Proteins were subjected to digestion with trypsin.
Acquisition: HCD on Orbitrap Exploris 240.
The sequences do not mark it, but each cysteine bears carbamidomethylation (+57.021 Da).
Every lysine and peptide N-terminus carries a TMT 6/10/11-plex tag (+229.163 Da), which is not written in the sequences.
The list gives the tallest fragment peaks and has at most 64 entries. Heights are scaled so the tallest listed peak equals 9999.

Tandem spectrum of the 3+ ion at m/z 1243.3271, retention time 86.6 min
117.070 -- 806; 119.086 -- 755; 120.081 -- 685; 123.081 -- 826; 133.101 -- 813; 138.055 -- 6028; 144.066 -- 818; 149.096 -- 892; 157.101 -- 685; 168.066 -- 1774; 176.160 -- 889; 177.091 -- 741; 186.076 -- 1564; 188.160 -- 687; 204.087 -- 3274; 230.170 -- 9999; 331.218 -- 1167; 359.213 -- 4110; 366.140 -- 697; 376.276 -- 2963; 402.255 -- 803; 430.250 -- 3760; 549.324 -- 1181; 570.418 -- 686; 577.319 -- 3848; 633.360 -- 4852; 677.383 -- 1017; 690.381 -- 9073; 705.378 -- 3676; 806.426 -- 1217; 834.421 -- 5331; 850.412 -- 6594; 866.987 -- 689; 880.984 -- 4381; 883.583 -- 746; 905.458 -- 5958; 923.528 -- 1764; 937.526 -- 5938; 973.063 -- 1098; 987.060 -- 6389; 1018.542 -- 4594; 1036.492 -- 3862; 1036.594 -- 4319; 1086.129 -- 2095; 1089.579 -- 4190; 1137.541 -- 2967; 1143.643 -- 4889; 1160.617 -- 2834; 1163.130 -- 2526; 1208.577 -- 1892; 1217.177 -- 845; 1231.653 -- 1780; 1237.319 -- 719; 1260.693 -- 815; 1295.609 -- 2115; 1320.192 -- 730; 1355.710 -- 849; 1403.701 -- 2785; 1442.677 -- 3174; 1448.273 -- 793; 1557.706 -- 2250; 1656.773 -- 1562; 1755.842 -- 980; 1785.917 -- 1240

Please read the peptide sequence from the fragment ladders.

Precursor m/z 1243.3271, charge 3+, neutral mass 3726.959 Da.

y fragments, read from the C-terminus, starting with one water and one proton (19.018):
y1 376.276: +357.258 = K(+229.16)
y3 633.360: +257.084 = a gap consistent with C(+57.02) + P, or E + Q
y4 690.381: +57.021 = G
y5 850.412: +160.031 = C(+57.02)
y6 1036.492: +186.080 = W
y7 1137.541: +101.049 = T
y8 1208.577: +71.036 = A
y9 1295.609: +87.032 = S
y10 1442.677: +147.068 = F
y11 1557.706: +115.029 = D
y12 1656.773: +99.067 = V
y13 1755.842: +99.069 = V
Remaining mass between the last y ion and MH+: 1972.12 = an unassigned stretch

Reading the b ions from the N-terminus, with a proton (1.007) as the start:
b1 359.213: +358.206 = E with the terminal +229.16
b2 430.250: +71.037 = A
b3 577.319: +147.069 = F
b4 705.378: +128.059 = Q
b5 834.421: +129.043 = E
b6 905.458: +71.037 = A
b7 1018.542: +113.084 = L/I
b8 1089.579: +71.037 = A
b9 1160.617: +71.038 = A
b10 1231.653: +71.036 = A
b12 1403.701: +172.048 = a gap consistent with D + G

The complement of y 1755.842 lies 569.43 from b 1403.701: an unassigned stretch

These singly charged ions give only part of the sequence: EAFQEALAAA<gap 172.048><gap 569.43>VVDFSATWCG<gap 257.084>K. L = Leu or Ile.

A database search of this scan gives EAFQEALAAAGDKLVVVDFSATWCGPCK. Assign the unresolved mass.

The gap of 172.048 is GD, calculated 172.048.
The gap of 569.43 is K(+229.16)LV, calculated 569.410.
The gap of 257.084 is PC(+57.02), calculated 257.083.
Total: 3726.936 Da calculated, 3726.959 Da from the precursor.

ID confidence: 99%
Peak assignments: 120.081 (F immonium); 230.170 (tag ion); 331.218 (a1); 359.213 (b1); 376.276 (y1); 402.255 (a2); 430.250 (b2); 549.324 (a3); 570.418 (internal-KLV); 577.319 (b3); 633.360 (y3); 677.383 (a4); 690.381 (y4); 705.378 (b4); 806.426 (a5); 834.421 (b5); 850.412 (y5); 880.984 (b13^2+); 905.458 (b6); 937.526 (b14^2+); 987.060 (b15^2+); 1018.542 (b7); 1036.492 (y6); 1036.594 (b16^2+); 1086.129 (b17^2+); 1089.579 (b8); 1137.541 (y7); 1143.643 (b18^2+); 1160.617 (b9); 1163.130 (y16^2+); 1208.577 (y8); 1217.177 (b19^2+); 1231.653 (b10); 1237.319 (precursor-H2O^3+); 1260.693 (b20^2+); 1295.609 (y9); 1320.192 (y20^2+); 1355.710 (y21^2+); 1403.701 (b12); 1442.677 (y10); 1557.706 (y11); 1656.773 (y12); 1755.842 (y13)